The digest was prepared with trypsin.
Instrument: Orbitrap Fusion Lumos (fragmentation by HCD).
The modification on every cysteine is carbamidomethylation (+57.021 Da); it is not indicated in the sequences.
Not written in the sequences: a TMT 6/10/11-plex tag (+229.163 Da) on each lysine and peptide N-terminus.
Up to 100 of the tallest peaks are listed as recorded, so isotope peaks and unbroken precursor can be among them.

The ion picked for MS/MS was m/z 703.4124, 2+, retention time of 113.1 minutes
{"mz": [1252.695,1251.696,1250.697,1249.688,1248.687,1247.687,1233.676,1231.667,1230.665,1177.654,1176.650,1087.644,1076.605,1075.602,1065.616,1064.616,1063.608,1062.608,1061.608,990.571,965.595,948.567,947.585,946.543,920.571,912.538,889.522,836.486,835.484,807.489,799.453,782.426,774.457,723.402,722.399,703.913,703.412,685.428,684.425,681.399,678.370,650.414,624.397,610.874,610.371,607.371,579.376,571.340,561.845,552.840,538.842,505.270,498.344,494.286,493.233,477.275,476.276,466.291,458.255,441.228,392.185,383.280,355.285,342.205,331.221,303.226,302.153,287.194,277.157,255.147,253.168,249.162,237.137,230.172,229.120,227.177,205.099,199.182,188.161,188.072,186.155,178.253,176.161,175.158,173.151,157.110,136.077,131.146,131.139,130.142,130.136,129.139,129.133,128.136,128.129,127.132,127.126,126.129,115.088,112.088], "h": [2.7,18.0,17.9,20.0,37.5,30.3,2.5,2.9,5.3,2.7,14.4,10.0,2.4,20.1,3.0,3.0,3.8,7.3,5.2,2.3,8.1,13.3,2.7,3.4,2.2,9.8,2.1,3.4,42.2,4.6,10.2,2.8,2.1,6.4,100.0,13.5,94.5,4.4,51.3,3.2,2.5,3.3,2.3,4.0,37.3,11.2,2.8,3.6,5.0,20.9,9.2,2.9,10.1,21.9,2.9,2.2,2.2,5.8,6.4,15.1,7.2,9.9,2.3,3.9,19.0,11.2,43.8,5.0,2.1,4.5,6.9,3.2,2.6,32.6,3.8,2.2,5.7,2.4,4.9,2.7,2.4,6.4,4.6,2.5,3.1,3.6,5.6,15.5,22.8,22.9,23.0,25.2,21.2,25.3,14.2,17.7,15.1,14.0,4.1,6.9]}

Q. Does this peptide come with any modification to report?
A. None to report.

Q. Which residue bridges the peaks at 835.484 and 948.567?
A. A difference of 113.083 is observed; it matches leucine or isoleucine (L/I), residue mass 113.084.

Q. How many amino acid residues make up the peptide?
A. It has 9 residues.

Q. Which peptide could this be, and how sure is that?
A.
1. TYIDLIRPW	0.99

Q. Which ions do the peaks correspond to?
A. 205.099 y1 | 302.153 y2 | 458.255 y3 | 571.340 y4 | 684.425 y5 | 799.453 y6 | 912.538 y7 | 1075.602 y8 | 331.221 b1 | 494.286 b2 | 607.371 b3 | 722.399 b4 | 835.484 b5 | 948.567 b6 | 552.840 b7(2+) | 441.228 y3-NH3 | 782.426 y6-NH3 | 476.276 b2-H2O | 1087.644 b7-NH3 | 303.226 a1 | 466.291 a2 | 579.376 a3 | 807.489 a5 | 920.571 a6 | 703.412 parent(2+) | 199.182 int(LI-CO) | 227.177 int(LI) | 229.120 int(ID) | 249.162 int(YI-CO) | 277.157 int(YI) | 342.205 int(IDL) | 383.280 int(LIR) | 392.185 int(YID) | 505.270 int(YIDL) | 112.088 imm. R-NH3 | 136.077 imm. Y | 230.172 intact tag | 126.129 reporter ion | 127.126 reporter ion | 127.132 reporter ion | 128.129 reporter ion | 128.136 reporter ion | 129.133 reporter ion | 129.139 reporter ion | 130.136 reporter ion | 130.142 reporter ion | 131.139 reporter ion | 131.146 reporter ion | 685.428 y5 isotope | 703.913 parent(2+) isotope | 723.402 b4 isotope | 836.486 b5 isotope | 1076.605 y8 isotope

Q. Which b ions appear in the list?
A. b1, b2, b3, b4, b5, b6 and b7.

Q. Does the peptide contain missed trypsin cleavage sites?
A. It has none.

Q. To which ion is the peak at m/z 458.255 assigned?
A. m/z 458.255 is labelled y3, which refers to the last 3 residues (RPW), charge 1+.

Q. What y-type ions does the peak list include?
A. y1, y2, y3, y4, y5, y6, y7 and y8.